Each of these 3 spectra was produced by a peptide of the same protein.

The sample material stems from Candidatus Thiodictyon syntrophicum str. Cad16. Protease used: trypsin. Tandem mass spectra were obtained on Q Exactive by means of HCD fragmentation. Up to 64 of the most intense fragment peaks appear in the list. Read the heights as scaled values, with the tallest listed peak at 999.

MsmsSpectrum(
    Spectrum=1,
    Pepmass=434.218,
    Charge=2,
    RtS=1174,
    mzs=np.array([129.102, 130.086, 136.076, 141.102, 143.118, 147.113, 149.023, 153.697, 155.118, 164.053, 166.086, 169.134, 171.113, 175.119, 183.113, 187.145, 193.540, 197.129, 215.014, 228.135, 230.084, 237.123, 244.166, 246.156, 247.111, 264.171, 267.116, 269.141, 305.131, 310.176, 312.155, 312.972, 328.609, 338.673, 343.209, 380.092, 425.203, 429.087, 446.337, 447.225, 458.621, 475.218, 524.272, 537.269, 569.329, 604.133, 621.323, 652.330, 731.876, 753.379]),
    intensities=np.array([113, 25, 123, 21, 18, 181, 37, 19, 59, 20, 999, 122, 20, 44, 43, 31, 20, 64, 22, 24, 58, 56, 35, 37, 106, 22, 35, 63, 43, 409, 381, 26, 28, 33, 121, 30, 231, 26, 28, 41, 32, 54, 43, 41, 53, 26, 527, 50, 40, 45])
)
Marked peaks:
y1: 147.113
y2: 310.176
y3: 425.203
y4: 524.272
y5: 621.323
b2: 247.111
y1-18: 129.102
y1-17: 130.086
b2-64: 183.113
internal-PVD: 312.155
internal-PVDY: 475.218
imm. Y: 136.076
Possible peptides: {"VM[Oxidation]PVDYK": "secure"}

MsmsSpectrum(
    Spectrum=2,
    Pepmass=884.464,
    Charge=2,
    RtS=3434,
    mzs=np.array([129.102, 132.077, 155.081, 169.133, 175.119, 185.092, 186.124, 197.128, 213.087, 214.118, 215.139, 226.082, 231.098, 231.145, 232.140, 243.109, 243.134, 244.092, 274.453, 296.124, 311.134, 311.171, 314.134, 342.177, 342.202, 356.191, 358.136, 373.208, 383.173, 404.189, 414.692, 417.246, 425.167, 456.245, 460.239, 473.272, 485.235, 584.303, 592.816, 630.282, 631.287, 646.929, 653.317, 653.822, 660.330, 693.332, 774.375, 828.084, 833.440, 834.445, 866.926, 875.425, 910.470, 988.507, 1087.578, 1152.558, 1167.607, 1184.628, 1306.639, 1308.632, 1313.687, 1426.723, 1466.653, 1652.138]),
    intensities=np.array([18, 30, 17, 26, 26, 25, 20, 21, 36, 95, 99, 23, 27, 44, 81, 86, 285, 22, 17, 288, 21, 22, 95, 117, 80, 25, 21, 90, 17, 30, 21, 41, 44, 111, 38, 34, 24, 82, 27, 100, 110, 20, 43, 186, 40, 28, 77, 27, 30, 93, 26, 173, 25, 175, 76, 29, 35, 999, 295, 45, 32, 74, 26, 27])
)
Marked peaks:
y1: 175.119
y3: 417.246
y5: 660.330
y6: 774.375
y7: 875.425
y8: 988.507
y9: 1087.578
y10: 1184.628
y10^2: 592.816
y12: 1426.723
b2: 243.134
b3: 342.202
b4: 456.245
b5: 584.303
y10-17: 1167.607
a2: 215.139
internal-PV-28: 169.133
internal-VN-28: 186.124
internal-PV: 197.128
internal-VN: 214.118
internal-NQ: 243.109
internal-QD: 244.092
internal-VNQ: 342.177
internal-NQD: 358.136
Possible peptides: {"LEVNQPVLTNQDLER": "secure"}

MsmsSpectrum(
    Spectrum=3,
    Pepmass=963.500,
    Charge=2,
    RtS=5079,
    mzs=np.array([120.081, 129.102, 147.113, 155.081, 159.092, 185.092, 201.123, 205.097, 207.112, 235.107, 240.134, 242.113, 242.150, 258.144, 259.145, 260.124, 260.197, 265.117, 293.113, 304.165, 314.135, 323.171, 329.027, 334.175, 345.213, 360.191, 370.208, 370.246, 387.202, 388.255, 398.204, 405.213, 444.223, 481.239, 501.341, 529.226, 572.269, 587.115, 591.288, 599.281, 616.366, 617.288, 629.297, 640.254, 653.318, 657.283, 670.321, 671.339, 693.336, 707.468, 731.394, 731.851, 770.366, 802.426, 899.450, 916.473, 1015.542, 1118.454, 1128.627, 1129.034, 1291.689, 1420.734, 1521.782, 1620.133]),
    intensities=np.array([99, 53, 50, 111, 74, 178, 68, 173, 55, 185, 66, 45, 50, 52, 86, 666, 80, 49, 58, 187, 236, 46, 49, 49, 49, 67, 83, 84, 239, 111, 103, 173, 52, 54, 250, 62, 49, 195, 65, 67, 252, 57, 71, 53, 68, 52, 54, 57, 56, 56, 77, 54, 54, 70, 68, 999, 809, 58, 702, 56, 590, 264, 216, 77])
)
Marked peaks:
y1: 147.113
y2: 260.197
y3: 388.255
y4: 501.341
y5: 616.366
y6: 731.394
y7: 802.426
y8: 916.473
y9: 1015.542
y10: 1128.627
y11: 1291.689
y12: 1420.734
y13: 1521.782
b2: 205.097
b3: 304.165
b4: 405.213
y1-18: 129.102
y3-18: 370.246
y8-17: 899.450
b4-18: 387.202
b6-18: 617.288
internal-VT: 201.123
internal-GVT-18: 240.134
internal-LQ: 242.150
internal-GVT: 258.144
internal-EY-28: 265.117
internal-EY: 293.113
imm. F: 120.081
Possible peptides: {"FGVTTEYLVNADDLQIK": "secure"}

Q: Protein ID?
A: Glutamate synthase [NADPH] large chain (THSYN_03205, A0A2K8U3T4).